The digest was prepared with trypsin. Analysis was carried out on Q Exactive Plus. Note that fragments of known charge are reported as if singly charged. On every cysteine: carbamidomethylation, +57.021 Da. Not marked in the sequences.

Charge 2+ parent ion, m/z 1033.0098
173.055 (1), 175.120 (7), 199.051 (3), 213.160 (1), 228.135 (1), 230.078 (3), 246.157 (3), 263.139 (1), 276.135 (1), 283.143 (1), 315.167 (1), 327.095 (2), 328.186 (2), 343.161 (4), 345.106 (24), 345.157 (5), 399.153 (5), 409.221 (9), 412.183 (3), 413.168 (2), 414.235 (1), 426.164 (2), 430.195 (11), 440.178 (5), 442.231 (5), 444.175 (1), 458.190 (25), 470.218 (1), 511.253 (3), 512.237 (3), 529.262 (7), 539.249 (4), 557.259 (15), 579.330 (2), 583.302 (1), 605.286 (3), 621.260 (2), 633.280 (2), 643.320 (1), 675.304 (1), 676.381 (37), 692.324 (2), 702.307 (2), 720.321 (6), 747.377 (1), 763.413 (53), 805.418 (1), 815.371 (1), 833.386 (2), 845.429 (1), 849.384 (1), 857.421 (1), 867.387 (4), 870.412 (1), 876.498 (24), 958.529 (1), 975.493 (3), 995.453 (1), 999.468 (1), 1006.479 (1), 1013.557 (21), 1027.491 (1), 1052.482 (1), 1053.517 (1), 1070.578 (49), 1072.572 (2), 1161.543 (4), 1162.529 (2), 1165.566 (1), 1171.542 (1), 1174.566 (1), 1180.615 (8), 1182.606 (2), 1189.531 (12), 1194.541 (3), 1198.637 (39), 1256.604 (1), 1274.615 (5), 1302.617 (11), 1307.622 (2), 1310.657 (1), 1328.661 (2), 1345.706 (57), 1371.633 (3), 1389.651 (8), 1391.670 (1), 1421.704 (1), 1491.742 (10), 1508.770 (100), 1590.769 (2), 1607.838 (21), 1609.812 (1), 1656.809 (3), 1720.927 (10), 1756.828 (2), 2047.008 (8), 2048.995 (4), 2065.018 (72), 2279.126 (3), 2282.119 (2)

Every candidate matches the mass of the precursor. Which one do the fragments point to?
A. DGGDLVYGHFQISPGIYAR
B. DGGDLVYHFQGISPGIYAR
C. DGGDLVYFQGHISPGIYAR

(C)
Matched b and y ions: 22 for A, 22 for B and 28 for C.

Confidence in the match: 0.99
Fragment assignments: 173.055 = b2 | 175.120 = y1 | 213.160 = internal-LV | 230.078 = b3 | 246.157 = y2 | 263.139 = internal-VY | 276.135 = internal-FQ | 327.095 = b4-H2O | 328.186 = internal-DLV | 343.161 = internal-GGDL | 345.106 = b4 | 409.221 = y3 | 430.195 = a5 | 440.178 = b5-H2O | 458.190 = b5 | 470.218 = internal-FQGH | 529.262 = a6 | 539.249 = b6-H2O | 557.259 = b6 | 579.330 = y5 | 676.381 = y6 | 692.324 = a7 | 702.307 = b7-H2O | 720.321 = b7 | 763.413 = y7 | 849.384 = b8-H2O | 867.387 = b8 | 876.498 = y8 | 975.493 = y18++ | 995.453 = b9 | 1013.557 = y9 | 1052.482 = b10 | 1070.578 = y10 | 1161.543 = a11 | 1189.531 = b11 | 1198.637 = y11 | 1274.615 = a12 | 1302.617 = b12 | 1345.706 = y12 | 1371.633 = b13-H2O | 1389.651 = b13 | 1491.742 = y13-NH3 | 1508.770 = y13 | 1607.838 = y14 | 1656.809 = b16 | 1720.927 = y15 | 2065.018 = p